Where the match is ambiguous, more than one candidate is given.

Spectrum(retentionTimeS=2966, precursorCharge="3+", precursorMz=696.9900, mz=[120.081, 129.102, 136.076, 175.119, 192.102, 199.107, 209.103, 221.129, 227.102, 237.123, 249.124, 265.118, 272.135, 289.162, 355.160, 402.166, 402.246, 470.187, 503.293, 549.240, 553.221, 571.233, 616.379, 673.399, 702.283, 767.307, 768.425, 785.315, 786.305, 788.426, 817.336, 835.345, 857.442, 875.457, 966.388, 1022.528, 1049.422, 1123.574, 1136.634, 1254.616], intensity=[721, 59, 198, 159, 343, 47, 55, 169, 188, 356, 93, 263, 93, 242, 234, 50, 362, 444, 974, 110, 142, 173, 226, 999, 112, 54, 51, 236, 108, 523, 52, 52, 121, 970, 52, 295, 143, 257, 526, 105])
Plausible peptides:
- YTPEQDTMTFSDGLTLNR: 0.99
Elemental formula: C89H137N23O33S
Backbone bonds with an ion: 12 of 17
Observed mass: 2087.948 Da
Order not shown by the fragments: Y1-T2, P3-T7
Explained peaks: 175.12 y1 | 289.16 y2 | 402.25 y3 | 503.29 y4 | 616.38 y5 | 673.40 y6 | 788.43 y7 | 875.46 y8 | 1022.53 y9 | 1123.57 y10 | 1254.62 y11 | 265.12 b2 | 835.35 b7 | 966.39 b8 | 272.14 y2-17 | 857.44 y8-18 | 817.34 b7-18 | 1049.42 b9-18 | 237.12 a2 | 199.11 internal TP | 221.13 internal TF-28 | 227.10 internal PE | 249.12 internal TF | 355.16 internal PEQ | 470.19 internal PEQD | 571.23 internal PEQDT | 120.08 imm(F) | 136.08 imm(Y)

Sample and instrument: Organism(s): Homo sapiens. Protease for the digest: trypsin. Precursors were fragmented using HCD.